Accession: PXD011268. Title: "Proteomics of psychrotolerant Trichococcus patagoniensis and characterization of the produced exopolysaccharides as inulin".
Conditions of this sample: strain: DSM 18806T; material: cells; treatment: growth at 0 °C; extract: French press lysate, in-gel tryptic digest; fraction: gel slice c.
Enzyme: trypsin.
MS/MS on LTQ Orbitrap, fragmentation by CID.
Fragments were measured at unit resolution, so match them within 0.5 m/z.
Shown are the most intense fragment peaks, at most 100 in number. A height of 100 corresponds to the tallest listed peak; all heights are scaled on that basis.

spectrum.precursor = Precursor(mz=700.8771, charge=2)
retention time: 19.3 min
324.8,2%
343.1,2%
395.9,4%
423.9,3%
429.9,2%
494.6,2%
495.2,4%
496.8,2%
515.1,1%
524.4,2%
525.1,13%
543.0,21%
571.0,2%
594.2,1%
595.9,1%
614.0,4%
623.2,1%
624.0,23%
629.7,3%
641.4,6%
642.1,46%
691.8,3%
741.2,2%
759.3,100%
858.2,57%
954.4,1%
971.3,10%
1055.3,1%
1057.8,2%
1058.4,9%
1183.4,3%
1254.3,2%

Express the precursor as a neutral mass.
Take the m/z, subtract 1.00728, multiply what remains by 2, and you get 1399.740 Da.

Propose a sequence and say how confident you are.
AAAESIVPNTTGAAK
Estimated confidence: very strong

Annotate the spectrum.
324.8 -> b4-H2O, 525.1 -> b6-H2O, 543.0 -> b6, 624.0 -> b7-H2O, 629.7 -> y13++, 642.1 -> b7, 691.8 -> precursor-H2O++, 741.2 -> y8-H2O, 759.3 -> y8, 858.2 -> y9, 971.3 -> y10, 1055.3 -> b11, 1058.4 -> y11, 1183.4 -> b13, 1254.3 -> b14